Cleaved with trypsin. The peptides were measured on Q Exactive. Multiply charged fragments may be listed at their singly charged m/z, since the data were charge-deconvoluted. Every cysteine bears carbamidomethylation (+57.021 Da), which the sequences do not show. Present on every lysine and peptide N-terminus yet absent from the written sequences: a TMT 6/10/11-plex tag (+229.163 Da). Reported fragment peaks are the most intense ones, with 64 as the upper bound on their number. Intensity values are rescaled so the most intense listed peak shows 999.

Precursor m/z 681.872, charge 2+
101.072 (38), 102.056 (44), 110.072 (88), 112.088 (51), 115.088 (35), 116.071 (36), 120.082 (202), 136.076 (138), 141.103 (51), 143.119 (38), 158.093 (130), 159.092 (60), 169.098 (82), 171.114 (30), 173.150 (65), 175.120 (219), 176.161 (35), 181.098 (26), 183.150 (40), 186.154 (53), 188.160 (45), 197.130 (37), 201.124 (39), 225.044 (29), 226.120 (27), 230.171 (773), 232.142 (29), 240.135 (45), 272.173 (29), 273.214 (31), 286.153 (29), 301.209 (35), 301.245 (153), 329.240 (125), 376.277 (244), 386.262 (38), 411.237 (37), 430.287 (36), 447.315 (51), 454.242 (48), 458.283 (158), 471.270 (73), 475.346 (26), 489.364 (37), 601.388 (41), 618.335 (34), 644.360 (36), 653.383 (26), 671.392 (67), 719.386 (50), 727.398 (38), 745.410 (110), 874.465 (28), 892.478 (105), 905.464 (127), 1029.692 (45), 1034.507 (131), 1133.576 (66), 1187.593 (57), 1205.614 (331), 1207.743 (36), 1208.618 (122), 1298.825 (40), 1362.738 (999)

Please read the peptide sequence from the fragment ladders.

The precursor ion (m/z 681.872, charge 2+) has a neutral mass of 1361.729 Da.

y ladder as read from the C-terminus, with water plus a proton (19.018) as the base:
y1 175.120: +156.102 = R
y2 232.142: +57.022 = G
y(n) 471.270: +239.128 = residues left unassigned
y(n) 618.335: +147.065 = F
y(n) 719.386: +101.051 = T
y(n) 905.464: +186.078 = W
y(n) 1034.507: +129.043 = E
Gap from the last y ion to MH+: 328.23 = V with the terminal +229.16

b series, read from the N-terminus, beginning at a proton (1.007):
b1 329.240: +328.233 = V with the terminal +229.16
b2 458.283: +129.043 = E
b3 644.360: +186.077 = W
b4 745.410: +101.050 = T
b5 892.478: +147.068 = F

That gives VEWTF[239.128 Da]GR; these steps do not settle the rest.

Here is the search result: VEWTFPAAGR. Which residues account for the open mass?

The gap of 239.128 is PAA, calculated 239.127.
Whole peptide: calculated 1361.729 Da, measured 1361.729.

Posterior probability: 99%
Ions assigned:
- 102.056: imm E
- 112.088: imm R-NH3
- 120.082: imm F
- 158.093: y1-NH3
- 159.092: imm W
- 175.120: y1
- 230.171: whole tag
- 232.142: y2
- 240.135: internal PAA
- 286.153: y3-NH3
- 301.245: a1
- 329.240: b1
- 430.287: a2
- 454.242: y5-NH3
- 458.283: b2
- 471.270: y5
- 618.335: y6
- 644.360: b3
- 719.386: y7
- 727.398: b4-H2O
- 745.410: b4
- 874.465: b5-H2O
- 892.478: b5
- 905.464: y8
- 1034.507: y9
- 1362.738: precursor